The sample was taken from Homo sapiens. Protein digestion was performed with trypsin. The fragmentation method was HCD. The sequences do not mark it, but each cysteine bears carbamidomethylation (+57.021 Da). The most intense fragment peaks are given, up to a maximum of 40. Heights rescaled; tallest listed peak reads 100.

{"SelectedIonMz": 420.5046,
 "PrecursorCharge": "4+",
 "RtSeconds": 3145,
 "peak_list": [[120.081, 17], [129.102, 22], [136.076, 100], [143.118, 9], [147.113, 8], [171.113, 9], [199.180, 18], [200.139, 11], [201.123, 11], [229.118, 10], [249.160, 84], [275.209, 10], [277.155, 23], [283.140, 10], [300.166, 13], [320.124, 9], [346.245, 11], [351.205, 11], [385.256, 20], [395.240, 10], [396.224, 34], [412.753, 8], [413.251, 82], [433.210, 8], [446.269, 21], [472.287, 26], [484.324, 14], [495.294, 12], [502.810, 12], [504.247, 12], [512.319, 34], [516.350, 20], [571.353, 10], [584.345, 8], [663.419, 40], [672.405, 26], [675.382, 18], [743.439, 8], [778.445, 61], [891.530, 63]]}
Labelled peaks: 136.08 imm(Y) | 249.16 internal YI-CO | 413.25 b4 | 891.53 y8 | 778.45 y7 | 663.42 y6 | 396.22 b4-NH3 | 512.32 b5 | 277.16 internal YI | 129.10 y1-H2O | 446.27 y8^2+ | 385.26 a4 | 516.35 y5 | 675.38 b6 | 120.08 imm(F) | 484.32 a5 | 300.17 b3 | 495.29 b5-NH3 | 502.81 y9^2+ | 346.25 y3 | 200.14 internal AK | 201.12 internal ID-CO | 275.21 y2 | 229.12 internal ID | 283.14 b3-NH3 | 395.24 b4-H2O | 320.12 internal DFG | 143.12 internal GL-CO | 171.11 internal GL | 147.11 y1 | 433.21 internal IDFG | 584.35 y10^2+
Leading candidate: KGNLVYIIDFGLAKK
How sure: 0.99
Calculated monoisotopic mass: 1677.9818 Da
Bonds covered: 11 of 14